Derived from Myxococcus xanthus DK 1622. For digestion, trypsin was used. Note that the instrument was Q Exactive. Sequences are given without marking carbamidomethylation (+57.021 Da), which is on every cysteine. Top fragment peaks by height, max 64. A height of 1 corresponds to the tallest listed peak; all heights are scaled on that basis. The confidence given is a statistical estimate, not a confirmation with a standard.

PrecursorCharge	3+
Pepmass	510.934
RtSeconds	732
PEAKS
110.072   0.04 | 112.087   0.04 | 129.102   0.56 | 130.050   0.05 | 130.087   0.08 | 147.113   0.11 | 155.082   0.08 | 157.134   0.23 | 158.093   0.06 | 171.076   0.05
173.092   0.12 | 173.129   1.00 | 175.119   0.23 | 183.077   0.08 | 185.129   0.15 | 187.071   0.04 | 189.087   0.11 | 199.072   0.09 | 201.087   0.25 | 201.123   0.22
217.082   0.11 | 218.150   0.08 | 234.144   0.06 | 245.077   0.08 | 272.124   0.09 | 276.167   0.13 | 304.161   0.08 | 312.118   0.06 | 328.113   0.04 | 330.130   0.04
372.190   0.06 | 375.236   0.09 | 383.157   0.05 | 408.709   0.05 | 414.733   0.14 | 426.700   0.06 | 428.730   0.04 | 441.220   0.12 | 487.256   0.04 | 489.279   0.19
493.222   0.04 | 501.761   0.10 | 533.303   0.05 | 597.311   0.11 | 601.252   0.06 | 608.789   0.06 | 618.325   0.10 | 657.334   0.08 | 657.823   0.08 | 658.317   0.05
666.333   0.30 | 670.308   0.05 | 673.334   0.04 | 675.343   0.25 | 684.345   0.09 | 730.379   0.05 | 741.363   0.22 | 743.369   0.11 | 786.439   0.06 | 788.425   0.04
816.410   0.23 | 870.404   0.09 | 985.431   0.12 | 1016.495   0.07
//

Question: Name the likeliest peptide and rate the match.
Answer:
1. AKEREELGENVTR (confidence 0.99)

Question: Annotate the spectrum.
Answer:
R-NH3 immonium	112.087
y1-NH3	158.093
y1	175.119
y2	276.167
b6++	372.190
y3	375.236
b7++	428.730
y12+++	487.256
y4	489.279
y5	618.325
y6-H2O	657.334
y11-NH3++	657.823
y6-NH3	658.317
y11++	666.333
y6	675.343
y12++	730.379
b6	743.369
y7	788.425
Likely co-fragmented peptide: SLESEDEGSGVHER, charge 3, m/z 510.89; its peaks: b2 201.123, y2 304.161, y3 441.220, y5 597.311, y6 684.345, y7 741.363, y8 870.404, y9 985.431